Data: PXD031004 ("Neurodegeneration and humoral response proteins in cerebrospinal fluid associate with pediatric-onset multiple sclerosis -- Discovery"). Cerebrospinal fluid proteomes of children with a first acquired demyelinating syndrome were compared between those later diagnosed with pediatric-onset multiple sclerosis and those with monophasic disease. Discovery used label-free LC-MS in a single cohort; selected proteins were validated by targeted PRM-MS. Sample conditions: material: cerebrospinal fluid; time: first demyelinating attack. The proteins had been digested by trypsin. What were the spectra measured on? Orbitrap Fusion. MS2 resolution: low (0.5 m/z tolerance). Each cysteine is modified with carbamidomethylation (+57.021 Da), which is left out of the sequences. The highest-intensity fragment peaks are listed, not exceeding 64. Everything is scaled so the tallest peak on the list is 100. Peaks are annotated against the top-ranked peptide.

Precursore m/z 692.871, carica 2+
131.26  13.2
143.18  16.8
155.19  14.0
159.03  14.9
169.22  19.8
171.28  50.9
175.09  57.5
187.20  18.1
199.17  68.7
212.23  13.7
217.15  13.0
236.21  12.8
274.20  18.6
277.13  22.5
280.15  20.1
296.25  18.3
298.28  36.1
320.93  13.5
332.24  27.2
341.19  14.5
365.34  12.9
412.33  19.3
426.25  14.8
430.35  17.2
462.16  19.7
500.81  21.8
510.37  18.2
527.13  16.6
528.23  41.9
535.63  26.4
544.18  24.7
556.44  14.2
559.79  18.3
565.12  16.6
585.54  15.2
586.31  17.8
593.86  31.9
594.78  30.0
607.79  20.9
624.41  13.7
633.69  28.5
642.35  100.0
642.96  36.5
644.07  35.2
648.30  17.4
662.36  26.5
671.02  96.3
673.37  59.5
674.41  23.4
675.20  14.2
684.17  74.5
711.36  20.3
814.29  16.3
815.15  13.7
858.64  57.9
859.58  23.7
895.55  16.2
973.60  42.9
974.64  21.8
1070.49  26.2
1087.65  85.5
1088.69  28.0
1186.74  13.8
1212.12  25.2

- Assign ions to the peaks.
  175.09 is y1 | 274.20 is y2 | 510.37 is y4 | 673.37 is y5 | 858.64 is y7 | 973.60 is y8 | 1087.65 is y9 | 1186.74 is y10 | 593.86 is y10(2+) | 642.35 is y11(2+) | 199.17 is b2 | 298.28 is b3 | 412.33 is b4 | 280.15 is b3-H2O | 171.28 is a2 | 684.17 is prec-H2O(2+) | 674.41 is y5 M+1 | 859.58 is y7 M+1 | 974.64 is y8 M+1 | 1088.69 is y9 M+1

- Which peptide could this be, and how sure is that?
  TPVNDGKYHVVR (0.99)

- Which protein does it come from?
  Neurexin-3 (NRXN3, Q9Y4C0), residues 1171 to 1182.

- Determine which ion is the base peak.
  The ion observed at m/z 642.35 is y11(2+). It represents the last 11 residues (PVNDGKYHVVR), charge 2+.